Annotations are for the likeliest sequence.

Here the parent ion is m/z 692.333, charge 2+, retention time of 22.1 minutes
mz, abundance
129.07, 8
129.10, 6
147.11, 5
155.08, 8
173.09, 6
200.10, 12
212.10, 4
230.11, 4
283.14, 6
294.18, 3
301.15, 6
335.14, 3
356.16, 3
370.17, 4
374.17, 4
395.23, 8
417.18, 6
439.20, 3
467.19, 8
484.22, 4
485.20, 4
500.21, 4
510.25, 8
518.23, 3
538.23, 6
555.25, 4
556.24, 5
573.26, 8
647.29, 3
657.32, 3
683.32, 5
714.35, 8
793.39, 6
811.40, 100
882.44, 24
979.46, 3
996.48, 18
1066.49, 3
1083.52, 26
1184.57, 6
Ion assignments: 129.07 b2+, 129.10 y1-H2O+, 147.11 y1+, 155.08 internal PG, 173.09 internal AT, 200.10 b3+, 212.10 internal GAT-H2O, 230.11 internal GAT, 283.14 b4-H2O+, 294.18 y2+, 301.15 b4+, 370.17 b5-H2O+, 374.17 internal ATSN, 395.23 y3+, 484.22 b6-H2O+, 485.20 b6-NH3+, 510.25 y4+, 518.23 internal PGFDT, 555.25 b7-H2O+, 556.24 b7-NH3+, 573.26 b7+, 657.32 y5+, 714.35 y6+, 793.39 y7-H2O+, 811.40 y7+, 882.44 y8+, 979.46 y9-NH3+, 996.48 y9+, 1066.49 y10-NH3+, 1083.52 y10+, 1184.57 y11+
Best candidate: AGATSNAPGFDTFK (prob. 99%)
Modifications: none
Formula: C61H90N16O21
Theoretical neutral mass: 1382.6466 Da
Matched intensity: 88%
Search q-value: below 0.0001
Protein match: Molybdopterin oxidoreductase (C3Y92_08225, A0A4P6HJE4)
Neutral mass: 1382.651 Da

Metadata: Sample details: material: cells; genotype: wild type; treatment: electron donor: ethanol; dose: 20 mM; medium: sulfate basal medium with cobalt and vitamin B12; time: mid-exponential phase. Proteolysis was carried out with trypsin. Peptides were fragmented with HCD and the spectra were recorded on Orbitrap Exploris 480.